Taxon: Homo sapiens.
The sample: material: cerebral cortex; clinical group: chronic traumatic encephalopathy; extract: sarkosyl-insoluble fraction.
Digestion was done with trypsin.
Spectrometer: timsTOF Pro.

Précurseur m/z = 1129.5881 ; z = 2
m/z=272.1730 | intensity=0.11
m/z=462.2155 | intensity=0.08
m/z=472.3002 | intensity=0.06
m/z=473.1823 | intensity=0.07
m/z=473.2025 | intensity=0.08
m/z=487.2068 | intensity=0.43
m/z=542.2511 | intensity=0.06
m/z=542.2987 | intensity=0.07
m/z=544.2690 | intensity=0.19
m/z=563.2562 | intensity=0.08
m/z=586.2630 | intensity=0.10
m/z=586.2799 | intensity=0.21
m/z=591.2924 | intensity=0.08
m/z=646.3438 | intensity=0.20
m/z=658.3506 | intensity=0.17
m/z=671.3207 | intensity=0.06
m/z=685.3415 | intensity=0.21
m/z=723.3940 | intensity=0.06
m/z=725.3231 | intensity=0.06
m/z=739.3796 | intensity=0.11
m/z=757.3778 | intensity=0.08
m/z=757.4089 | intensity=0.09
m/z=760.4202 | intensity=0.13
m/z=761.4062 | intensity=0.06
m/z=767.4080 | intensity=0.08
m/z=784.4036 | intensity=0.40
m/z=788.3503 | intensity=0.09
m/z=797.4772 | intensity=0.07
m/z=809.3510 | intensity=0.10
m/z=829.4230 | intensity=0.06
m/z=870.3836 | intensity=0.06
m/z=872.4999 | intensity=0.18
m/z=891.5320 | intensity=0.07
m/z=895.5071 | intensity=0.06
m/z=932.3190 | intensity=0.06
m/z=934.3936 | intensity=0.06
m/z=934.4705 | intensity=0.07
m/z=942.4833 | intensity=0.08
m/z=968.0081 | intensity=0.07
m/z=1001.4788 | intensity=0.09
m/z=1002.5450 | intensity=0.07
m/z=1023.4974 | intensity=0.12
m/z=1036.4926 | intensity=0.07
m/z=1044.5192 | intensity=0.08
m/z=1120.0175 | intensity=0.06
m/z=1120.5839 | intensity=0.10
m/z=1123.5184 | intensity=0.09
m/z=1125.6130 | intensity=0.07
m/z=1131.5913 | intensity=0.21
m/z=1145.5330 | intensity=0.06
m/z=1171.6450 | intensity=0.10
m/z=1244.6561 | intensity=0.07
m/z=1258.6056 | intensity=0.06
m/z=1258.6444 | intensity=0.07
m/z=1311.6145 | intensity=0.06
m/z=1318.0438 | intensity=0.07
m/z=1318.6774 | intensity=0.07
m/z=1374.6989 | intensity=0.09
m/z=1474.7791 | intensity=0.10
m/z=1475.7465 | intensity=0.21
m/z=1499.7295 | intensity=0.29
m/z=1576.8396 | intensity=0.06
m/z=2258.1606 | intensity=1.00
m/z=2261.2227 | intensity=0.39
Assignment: IEEDVVVTDSGIELLTC[+71.0371]VPR (fairly high, 90%)
Modifications: propionamide on C17
Explained intensity: 42%
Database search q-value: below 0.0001
Organism: Homo sapiens
Observed mass: 2257.162 Da
Order taken from the database: I1-D4, T8-S10, G11-E13, T16-V18, P19-R20
Ions assigned: 272.1730 = y2 | 487.2068 = b4 | 586.2799 = b5 | 646.3438 = y5 | 685.3415 = b6 | 784.4036 = b7 | 872.4999 = y7 | 1120.5839 = prec-H2O++ | 1171.6450 = y10 | 1474.7791 = y13 | 1499.7295 = b14 | 2258.1606 = prec